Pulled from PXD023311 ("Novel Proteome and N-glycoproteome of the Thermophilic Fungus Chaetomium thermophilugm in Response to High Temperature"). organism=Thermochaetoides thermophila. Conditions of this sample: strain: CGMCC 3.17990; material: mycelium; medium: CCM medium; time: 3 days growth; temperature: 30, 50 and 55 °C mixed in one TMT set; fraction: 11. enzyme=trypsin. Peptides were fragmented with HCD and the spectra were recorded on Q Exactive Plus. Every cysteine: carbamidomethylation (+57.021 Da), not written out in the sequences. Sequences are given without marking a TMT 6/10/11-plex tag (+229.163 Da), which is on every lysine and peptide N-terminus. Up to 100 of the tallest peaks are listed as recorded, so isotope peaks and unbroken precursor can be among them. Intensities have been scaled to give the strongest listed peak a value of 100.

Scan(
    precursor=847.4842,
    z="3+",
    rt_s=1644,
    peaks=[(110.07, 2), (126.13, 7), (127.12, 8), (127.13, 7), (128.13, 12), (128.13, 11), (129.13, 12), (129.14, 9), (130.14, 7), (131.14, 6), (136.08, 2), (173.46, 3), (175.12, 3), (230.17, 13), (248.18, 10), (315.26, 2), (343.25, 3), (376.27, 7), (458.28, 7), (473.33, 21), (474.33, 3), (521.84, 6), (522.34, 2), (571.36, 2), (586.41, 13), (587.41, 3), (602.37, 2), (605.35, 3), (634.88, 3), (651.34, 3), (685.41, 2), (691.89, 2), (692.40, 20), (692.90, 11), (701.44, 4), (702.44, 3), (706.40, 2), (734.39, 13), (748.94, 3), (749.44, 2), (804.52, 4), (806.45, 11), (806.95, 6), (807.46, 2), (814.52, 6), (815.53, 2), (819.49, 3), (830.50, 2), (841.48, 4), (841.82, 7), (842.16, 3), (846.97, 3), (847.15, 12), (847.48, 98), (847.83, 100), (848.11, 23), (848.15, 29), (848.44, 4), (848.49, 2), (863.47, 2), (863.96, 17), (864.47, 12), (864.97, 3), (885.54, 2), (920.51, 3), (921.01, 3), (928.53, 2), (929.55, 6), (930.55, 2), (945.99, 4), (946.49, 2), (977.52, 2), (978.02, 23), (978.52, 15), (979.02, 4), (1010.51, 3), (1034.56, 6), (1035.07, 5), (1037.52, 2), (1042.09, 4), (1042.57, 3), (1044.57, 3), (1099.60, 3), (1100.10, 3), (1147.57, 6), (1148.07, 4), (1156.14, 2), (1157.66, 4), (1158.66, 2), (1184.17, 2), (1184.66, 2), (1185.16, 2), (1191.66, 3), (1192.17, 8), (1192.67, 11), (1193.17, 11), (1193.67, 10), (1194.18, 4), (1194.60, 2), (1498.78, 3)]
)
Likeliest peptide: IDLNKPEDIDDIDLPK (prob. 99%)
Modified residues: only the fixed ones; Calculated monoisotopic mass: 2539.4354 Da; Mass error: -1.8 ppm; Backbone bonds with an ion: 14 of 15; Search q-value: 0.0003; Residues the ladder does not order: P6-E7
Assignments:
- 376.27: y1
- 473.33: y2
- 586.41: y3
- 701.44: y4
- 814.52: y5
- 929.55: y6
- 1044.57: y7
- 1157.66: y8
- 1498.78: y11
- 928.53: y12 2+
- 1042.09: y14 2+
- 1099.60: y15 2+
- 343.25: b1
- 458.28: b2
- 571.36: b3
- 685.41: b4
- 521.84: b5 2+
- 634.88: b7 2+
- 692.40: b8 2+
- 748.94: b9 2+
- 806.45: b10 2+
- 863.96: b11 2+
- 920.51: b12 2+
- 978.02: b13 2+
- 1034.56: b14 2+
- 315.26: a1
- 841.48: p-H2O 3+
- 847.48: p 3+
- 230.17: tag ion
- 126.13: tag reporter
- 127.12: tag reporter
- 127.13: tag reporter
- 128.13: tag reporter
- 128.13: tag reporter
- 129.13: tag reporter
- 129.14: tag reporter
- 130.14: tag reporter
- 131.14: tag reporter
- 474.33: y2 isotope
- 522.34: b5 2+ isotope
- 587.41: y3 isotope
- 692.90: b8 2+ isotope
- 702.44: y4 isotope
- 749.44: b9 2+ isotope
- 806.95: b10 2+ isotope
- 807.46: b10 2+ 2nd isotope
- 815.53: y5 isotope
- 841.82: p-H2O 3+ isotope
- 842.16: p-H2O 3+ 2nd isotope
- 847.83: p 3+ isotope
- 864.47: b11 2+ isotope
- 864.97: b11 2+ 2nd isotope
- 921.01: b12 2+ isotope
- 930.55: y6 isotope
- 978.52: b13 2+ isotope
- 979.02: b13 2+ 2nd isotope
- 1035.07: b14 2+ isotope
- 1100.10: y15 2+ isotope
- 1158.66: y8 isotope